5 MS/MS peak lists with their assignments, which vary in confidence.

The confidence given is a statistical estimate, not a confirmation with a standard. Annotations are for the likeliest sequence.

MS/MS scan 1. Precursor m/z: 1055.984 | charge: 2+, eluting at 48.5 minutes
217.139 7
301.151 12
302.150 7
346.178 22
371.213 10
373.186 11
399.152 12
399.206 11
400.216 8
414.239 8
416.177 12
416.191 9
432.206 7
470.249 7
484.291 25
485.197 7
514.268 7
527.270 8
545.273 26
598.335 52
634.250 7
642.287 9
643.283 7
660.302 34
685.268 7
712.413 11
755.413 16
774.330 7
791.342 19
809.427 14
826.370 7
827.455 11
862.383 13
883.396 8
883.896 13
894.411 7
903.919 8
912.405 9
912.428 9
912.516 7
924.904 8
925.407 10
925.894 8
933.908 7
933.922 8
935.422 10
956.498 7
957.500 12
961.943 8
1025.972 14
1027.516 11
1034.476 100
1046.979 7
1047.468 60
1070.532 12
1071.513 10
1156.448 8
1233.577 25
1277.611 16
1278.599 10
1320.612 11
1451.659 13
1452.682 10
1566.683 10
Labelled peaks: y4 484.291; y5 598.335; y6 755.413; y9 1070.532; y10 1233.577; y11 1320.612; y12 1451.659; y13 1566.683; y15(2+) 883.396; y16(2+) 933.922; b3 346.178; b5 545.273; b6 660.302; b7 791.342; b10 1156.448; y7-17 809.427; y16-18(2+) 924.904; y16-17(2+) 925.407; b4-18 399.206; b5-18 527.270; b6-18 642.287; b6-17 643.283; b7-17 774.330; b15-17(2+) 862.383; a2 217.139; p-18(2+) 1046.979; p-17(2+) 1047.468; int(TAQ) 301.151; int(TAQD) 416.177; y15(2+)+i 883.896
Top hit: MLTAQDMSYDEAR(+0.98)NLHSK (prob. 0.50); alternatively MLTAQDMSYDEARN(+0.98)LHSK (prob. 0.40)
The site of the modification is ambiguous.

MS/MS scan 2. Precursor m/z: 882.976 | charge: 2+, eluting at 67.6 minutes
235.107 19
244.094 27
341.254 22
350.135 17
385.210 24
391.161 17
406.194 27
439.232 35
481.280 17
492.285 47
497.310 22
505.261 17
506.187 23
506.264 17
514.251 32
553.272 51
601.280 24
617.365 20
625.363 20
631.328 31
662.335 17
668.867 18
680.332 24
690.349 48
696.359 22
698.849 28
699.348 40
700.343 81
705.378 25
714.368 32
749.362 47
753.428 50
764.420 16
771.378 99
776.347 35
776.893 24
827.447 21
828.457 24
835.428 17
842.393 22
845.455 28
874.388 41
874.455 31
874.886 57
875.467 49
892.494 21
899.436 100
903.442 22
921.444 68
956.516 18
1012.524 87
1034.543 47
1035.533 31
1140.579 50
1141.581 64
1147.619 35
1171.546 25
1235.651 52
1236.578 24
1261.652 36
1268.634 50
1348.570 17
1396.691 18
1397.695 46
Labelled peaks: y3 439.232; y4 553.272; y5 700.343; y6 771.378; y7 899.436; y8 1012.524; y9 1140.579; y10 1268.634; y11 1396.691; y11(2+) 698.849; y13(2+) 776.893; b5 497.310; b6 625.363; b7 753.428; y11-17(2+) 690.349; p-17(2+) 874.455; y11(2+)+i 699.348; y9+i 1141.581
Top hit: LVGVQQQLQAFNTYR (prob. 0.99)
PTMs: none
Matched intensity: 41%
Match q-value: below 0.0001
Residues the ladder does not order: L1-V2, G3-V4, T13-R15

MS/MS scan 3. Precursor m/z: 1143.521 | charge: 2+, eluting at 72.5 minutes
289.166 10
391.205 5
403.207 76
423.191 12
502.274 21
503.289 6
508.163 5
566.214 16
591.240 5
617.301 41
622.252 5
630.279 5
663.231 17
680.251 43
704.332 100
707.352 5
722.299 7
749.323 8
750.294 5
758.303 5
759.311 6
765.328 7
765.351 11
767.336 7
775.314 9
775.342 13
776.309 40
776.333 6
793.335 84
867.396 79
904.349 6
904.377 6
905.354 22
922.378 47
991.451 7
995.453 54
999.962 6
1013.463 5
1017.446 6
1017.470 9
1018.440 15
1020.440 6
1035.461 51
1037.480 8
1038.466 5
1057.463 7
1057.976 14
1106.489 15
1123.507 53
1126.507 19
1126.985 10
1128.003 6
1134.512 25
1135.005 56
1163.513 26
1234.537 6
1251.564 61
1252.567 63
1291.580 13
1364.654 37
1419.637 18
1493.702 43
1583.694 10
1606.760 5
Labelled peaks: y2 289.166; y3 403.207; y4 502.274; y5 617.301; y6 704.332; y7 867.396; y8 995.453; y9 1123.507; y10 1251.564; y11 1364.654; y12 1493.702; y16(2+) 999.962; y17(2+) 1057.463; b5 566.214; b6 680.251; b7 793.335; b8 922.378; b9 1035.461; b10 1163.513; b11 1291.580; b12 1419.637; y9-17 1106.489; y10-17 1234.537; y16-17(2+) 991.451; b6-17 663.231; b7-17 776.309; b8-18 904.377; b8-17 905.354; b9-18 1017.446; b9-17 1018.440; p-18(2+) 1134.512; p-17(2+) 1135.005; y10+i 1252.567
Top hit: ATDYDNIEIQQQYSDVNNR (prob. 0.99)
PTMs: none
Matched intensity: 83%
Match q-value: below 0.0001
Residues the ladder does not order: A1-T2, Y4-D5, N18-R19

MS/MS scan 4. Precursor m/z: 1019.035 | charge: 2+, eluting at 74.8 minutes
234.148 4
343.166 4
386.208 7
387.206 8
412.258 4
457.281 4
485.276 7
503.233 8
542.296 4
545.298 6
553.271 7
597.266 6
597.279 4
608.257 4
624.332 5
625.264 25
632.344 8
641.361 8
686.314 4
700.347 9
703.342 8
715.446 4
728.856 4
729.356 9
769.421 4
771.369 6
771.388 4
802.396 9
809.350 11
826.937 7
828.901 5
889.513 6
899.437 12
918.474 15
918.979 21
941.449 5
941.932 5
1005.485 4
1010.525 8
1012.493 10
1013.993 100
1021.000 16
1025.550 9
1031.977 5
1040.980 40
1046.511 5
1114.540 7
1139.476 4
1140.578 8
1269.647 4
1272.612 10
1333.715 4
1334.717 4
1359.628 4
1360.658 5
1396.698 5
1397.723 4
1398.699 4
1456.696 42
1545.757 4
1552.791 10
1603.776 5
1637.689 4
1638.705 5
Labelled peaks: y4 553.271; y5 700.347; y6 771.388; y7 899.437; y9 1140.578; y11 1396.698; y13 1552.791; b4 386.208; b5 485.276; b6 542.296; b7 641.361; b8 769.421; b10 1025.550; b7-17 624.332; a5 457.281; p-17(2+) 1010.525
Top hit: ANSLVGVQQQLQAFNTYR (prob. 0.99)
PTMs: none
Matched intensity: 18%
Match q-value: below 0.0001
Residues the ladder does not order: A1-L4, N15-R18

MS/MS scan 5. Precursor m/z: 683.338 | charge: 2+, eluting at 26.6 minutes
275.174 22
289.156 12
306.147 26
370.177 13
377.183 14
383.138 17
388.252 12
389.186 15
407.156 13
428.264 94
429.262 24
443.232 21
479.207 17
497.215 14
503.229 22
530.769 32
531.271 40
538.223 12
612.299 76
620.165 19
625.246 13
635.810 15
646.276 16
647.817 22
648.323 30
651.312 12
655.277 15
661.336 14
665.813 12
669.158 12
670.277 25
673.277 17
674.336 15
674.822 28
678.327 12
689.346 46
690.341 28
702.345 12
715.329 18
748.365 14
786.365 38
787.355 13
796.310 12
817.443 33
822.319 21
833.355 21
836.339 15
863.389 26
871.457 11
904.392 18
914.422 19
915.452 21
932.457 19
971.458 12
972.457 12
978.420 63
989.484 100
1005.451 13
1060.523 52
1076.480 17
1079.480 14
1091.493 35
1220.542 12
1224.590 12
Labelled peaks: y2 275.174; y3 388.252; y6 689.346; y7 817.443; y8 932.457; y9 989.484; y10 1060.523; y10(2+) 530.769; y11(2+) 612.299; y12(2+) 647.817; b3 306.147; b4 377.183; b8 748.365; b9 863.389; b10 978.420; b11 1091.493; y8-17 915.452; y9-17 972.457; p-18(2+) 674.336; p-17(2+) 674.822; int(YAGD) 407.156; y10(2+)+i 531.271; y12(2+)+i 648.323
Top hit: AAYAGDKADDIQK (prob. 0.99)
PTMs: none
Matched intensity: 50%
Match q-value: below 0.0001
Residues the ladder does not order: Q12-K13

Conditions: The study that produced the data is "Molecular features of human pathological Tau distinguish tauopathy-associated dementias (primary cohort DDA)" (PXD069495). Organism of origin: Homo sapiens. Conditions of this sample: material: cerebral cortex; clinical group: Alzheimer disease; extract: sarkosyl-insoluble fraction. Enzymatic digestion was performed using trypsin. Spectra from timsTOF Pro.